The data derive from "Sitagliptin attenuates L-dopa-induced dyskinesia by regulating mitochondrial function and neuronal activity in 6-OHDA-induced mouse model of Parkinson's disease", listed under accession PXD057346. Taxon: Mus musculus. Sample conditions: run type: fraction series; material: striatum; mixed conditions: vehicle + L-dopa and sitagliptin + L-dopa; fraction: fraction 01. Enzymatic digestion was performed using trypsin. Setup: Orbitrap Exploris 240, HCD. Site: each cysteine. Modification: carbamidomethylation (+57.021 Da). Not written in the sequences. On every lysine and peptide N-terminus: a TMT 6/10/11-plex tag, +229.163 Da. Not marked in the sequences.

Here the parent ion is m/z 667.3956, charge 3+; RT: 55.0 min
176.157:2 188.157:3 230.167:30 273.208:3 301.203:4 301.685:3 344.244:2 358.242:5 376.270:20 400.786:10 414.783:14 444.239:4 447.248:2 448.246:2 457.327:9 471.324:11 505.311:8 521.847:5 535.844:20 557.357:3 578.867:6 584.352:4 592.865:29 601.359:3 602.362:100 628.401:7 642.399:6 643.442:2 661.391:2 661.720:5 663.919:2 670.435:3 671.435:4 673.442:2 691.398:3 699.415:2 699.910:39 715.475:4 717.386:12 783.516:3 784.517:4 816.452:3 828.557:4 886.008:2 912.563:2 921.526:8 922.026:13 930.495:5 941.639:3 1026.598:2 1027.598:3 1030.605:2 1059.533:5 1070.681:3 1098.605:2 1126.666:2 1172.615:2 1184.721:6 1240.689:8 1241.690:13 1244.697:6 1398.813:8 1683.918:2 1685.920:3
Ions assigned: 376.27 -> y1 +K; 505.31 -> y2 +E; 602.36 -> y3 +P; 301.69 -> y3^2; 717.39 -> y4 +D; 816.45 -> y5 +V; 930.50 -> y6 +N; 1059.53 -> y7 +E; 1172.62 -> y8 +I; 301.20 -> b1 +A; 715.48 -> b3 +GK; 358.24 -> b3^2; 828.56 -> b4 +L; 414.78 -> b4^2; 941.64 -> b5 +I; 471.32 -> b5^2; 1070.68 -> b6 +E; 535.84 -> b6^2; 1184.72 -> b7 +N; 592.87 -> b7^2; 642.40 -> b8^2 +V; 1398.81 -> b9 +D; 699.91 -> b9^2; 584.35 -> y3-H2O; 691.40 -> b9-NH3^2; 273.21 -> a1; 661.39 -> p-H2O^3; 661.72 -> p-NH3^3; 230.17 -> cleaved tag
Best match: AGKLIENVDPEK [high]
Modifications: only the fixed ones
Calculated mass: 1999.1922 Da
Share of listed intensity explained: 71%
Source protein: Gamma-soluble NSF attachment protein (Napg, Q9CWZ7)
Precursor neutral mass: 1999.165 Da
Residues the ladder does not order: G2-K3